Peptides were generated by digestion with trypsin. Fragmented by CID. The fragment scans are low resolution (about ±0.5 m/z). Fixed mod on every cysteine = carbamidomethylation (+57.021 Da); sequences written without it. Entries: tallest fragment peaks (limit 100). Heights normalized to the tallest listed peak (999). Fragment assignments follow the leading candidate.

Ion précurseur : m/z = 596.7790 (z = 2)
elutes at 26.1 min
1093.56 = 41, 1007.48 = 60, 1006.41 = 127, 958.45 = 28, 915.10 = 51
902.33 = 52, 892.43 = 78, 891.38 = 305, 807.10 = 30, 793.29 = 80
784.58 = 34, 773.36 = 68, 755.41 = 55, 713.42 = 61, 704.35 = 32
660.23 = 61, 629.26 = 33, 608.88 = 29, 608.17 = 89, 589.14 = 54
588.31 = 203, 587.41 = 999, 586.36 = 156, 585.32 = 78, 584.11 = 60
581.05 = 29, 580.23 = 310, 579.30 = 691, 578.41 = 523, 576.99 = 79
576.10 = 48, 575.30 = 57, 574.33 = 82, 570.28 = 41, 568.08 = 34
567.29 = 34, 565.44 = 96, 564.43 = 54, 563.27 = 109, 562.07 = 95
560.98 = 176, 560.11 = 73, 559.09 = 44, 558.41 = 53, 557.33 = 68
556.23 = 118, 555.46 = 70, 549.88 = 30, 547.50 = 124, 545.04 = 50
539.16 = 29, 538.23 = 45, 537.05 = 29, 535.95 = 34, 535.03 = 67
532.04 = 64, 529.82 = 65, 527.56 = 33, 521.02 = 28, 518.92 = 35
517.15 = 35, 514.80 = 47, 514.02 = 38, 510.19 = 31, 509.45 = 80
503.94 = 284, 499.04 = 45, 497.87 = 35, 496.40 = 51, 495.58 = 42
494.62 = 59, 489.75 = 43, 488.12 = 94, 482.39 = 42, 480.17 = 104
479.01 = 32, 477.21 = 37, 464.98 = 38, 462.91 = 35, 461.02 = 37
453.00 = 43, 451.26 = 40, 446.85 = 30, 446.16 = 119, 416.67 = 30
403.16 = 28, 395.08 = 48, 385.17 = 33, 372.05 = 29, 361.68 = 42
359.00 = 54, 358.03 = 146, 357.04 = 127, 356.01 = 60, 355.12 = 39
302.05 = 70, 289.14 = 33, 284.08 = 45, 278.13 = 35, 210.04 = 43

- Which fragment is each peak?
  587.41 → precursor-H2O++
891.38 → y8
503.94 → y9++
1006.41 → y9
547.50 → y10++
446.16 → y8++
480.17 → y4
608.17 → y5
892.43 → y8 M+1
585.32 → b6
302.05 → b3
713.42 → b7
1007.48 → y9 M+1
284.08 → b3-H2O
278.13 → y2
567.29 → b6-H2O

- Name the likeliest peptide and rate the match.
  1. VSDPSVQSDMK 95%